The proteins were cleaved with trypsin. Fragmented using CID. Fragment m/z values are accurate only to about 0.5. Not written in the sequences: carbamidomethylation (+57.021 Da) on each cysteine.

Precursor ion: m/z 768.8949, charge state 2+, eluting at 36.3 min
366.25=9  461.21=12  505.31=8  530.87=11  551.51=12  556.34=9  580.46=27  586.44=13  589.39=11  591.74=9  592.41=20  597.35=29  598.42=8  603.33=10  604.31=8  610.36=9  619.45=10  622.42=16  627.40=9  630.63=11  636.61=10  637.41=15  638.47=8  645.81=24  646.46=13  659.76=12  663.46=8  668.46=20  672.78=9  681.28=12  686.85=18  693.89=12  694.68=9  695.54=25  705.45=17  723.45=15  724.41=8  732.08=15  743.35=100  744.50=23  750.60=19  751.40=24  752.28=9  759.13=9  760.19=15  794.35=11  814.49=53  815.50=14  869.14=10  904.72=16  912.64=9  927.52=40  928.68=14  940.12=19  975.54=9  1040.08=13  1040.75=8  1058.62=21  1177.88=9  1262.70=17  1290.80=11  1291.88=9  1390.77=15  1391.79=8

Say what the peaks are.
y5 646.46, y6 743.35, y7 814.49, y8 927.52, y9 1058.62, y10^2 586.44, b3 366.25, b5 610.36, b6 723.45, b7 794.35, b11 1262.70, b12 1390.77, b4-H2O 461.21, b6-H2O 705.45, parent-H2O^2 760.19, b6 M+1 724.41, y6 M+1 744.50, y7 M+1 815.50, y8 M+1 928.68, b12 M+1 1391.79

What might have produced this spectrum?
SMFLMLAPKNEKQ
Confidence: near certain, 99%

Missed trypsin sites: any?
The sequence shows 2: after K9 and K12.

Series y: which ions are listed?
y5, y6, y7, y8, y9 and y10.